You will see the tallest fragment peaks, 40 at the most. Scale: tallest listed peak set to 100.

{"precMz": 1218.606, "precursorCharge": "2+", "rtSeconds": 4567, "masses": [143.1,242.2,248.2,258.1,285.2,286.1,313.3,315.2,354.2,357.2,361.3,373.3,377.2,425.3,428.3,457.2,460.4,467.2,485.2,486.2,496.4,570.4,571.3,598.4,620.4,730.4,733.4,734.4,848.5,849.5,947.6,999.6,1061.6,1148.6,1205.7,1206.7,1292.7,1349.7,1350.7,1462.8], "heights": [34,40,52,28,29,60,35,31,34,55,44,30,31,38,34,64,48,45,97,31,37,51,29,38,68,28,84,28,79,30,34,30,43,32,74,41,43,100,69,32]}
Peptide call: DGIAAGIFNDLGSGSNVDLC[Carbamidomethyl]VITK 0.99
Elemental formula: C104H170N28O37S; Cleavages seen: 18 of 23; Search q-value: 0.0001; Protein: Proteasome subunit beta (A0A913XIX8); Residues: 199-222; Measured neutral mass: 2435.197 Da; Order not fixed by the main ion series: D1-I3, F8-D10, T23-K24
Matched peaks:
ion	m/z
y2	248.2
y3	361.3
y4	460.4
y5	620.4
y6	733.4
y7	848.5
y8	947.6
y9	1061.6
y10	1148.6
y11	1205.7
y12	1292.7
y13	1349.7
y14	1462.8
b3	286.1
b4	357.2
b5	428.3
b6	485.2
b7	598.4
b6-18	467.2
a3	258.1
a6	457.2
a7	570.4
b6 iso1	486.2
y6 iso1	734.4
y7 iso1	849.5
y11 iso1	1206.7
y13 iso1	1350.7

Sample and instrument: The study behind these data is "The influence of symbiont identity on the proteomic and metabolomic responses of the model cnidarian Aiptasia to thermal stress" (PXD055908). Sample organism: Exaiptasia diaphana. The study asks how the identity of the dinoflagellate symbiont (native Breviolum minutum versus non-native Symbiodinium microadriaticum or Durusdinium trenchii) shapes the host proteome and metabolome response of the anemone Aiptasia to heat stress. Inoculated anemones were kept at control temperature or ramped to 32 °C, with 5 replicate jars per symbiont and temperature, and the host fraction was analysed. Sample conditions: material: host tissue fraction (symbionts removed). The proteins were cleaved with trypsin. MS instrument: Orbitrap Fusion Lumos | fragmentation: HCD. Fragment tolerance: 0.5 m/z.